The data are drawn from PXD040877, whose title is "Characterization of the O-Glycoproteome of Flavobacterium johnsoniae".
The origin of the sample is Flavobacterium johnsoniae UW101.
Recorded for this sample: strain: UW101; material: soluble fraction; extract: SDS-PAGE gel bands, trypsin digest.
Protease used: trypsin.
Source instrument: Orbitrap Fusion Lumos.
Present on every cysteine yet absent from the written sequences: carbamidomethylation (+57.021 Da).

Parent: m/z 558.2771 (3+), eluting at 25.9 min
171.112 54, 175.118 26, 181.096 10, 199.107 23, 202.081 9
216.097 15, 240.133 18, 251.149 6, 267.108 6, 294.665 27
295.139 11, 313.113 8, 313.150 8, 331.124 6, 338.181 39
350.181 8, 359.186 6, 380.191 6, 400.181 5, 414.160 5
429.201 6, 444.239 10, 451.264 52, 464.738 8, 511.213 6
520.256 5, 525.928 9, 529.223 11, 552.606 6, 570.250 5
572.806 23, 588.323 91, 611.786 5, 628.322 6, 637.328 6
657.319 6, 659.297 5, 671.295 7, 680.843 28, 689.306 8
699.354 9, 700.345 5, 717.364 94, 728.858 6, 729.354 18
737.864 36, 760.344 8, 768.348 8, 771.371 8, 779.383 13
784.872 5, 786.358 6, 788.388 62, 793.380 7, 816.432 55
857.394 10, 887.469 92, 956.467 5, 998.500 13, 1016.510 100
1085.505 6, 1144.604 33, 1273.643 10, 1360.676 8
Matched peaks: {"171.11": "a2", "175.12": "y1", "181.10": "b2-H2O", "199.11": "b2", "202.08": "internal NS", "216.10": "internal TN", "251.15": "internal HI", "267.11": "internal EH", "294.67": "y4^2+", "295.14": "b3-H2O", "313.11": "internal NSE-H2O", "313.15": "b3", "331.12": "internal NSE", "338.18": "y2", "350.18": "y5-H2O^2+", "359.19": "y5^2+", "380.19": "internal EHI", "400.18": "b4", "429.20": "b8^2+", "444.24": "y7^2+", "451.26": "y3", "511.21": "b5-H2O", "525.93": "y13^3+", "529.22": "b5", "552.61": "prec-NH3^3+", "572.81": "y9^2+", "588.32": "y4", "611.79": "b11^2+", "628.32": "y10-H2O^2+", "637.33": "y10^2+", "657.32": "b6", "680.84": "y11^2+", "699.35": "y5-H2O", "717.36": "y5", "728.86": "y12-H2O^2+", "729.35": "y12-NH3^2+", "737.86": "y12^2+", "768.35": "b7-H2O", "779.38": "y13-H2O^2+", "786.36": "b7", "788.39": "y13^2+", "816.43": "y6", "857.39": "b8", "887.47": "y7", "956.47": "b9", "998.50": "y8-H2O", "1016.51": "y8", "1085.51": "b10", "1144.60": "y9", "1273.64": "y10", "1360.68": "y11"}
Best match: PTNSEKEAVEHIYR (0.99)
Monoisotopic mass: 1671.8216 Da; Mass error: -7.3 ppm; Intensity explained: 92%; Backbone bonds with an ion: 13 of 13; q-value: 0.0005; Source protein: DNA-directed RNA polymerase subunit beta (rpoB, A5FIJ3); Position in protein: 315-328; Taxon: Flavobacterium johnsoniae; Residues whose order the peaks leave open: none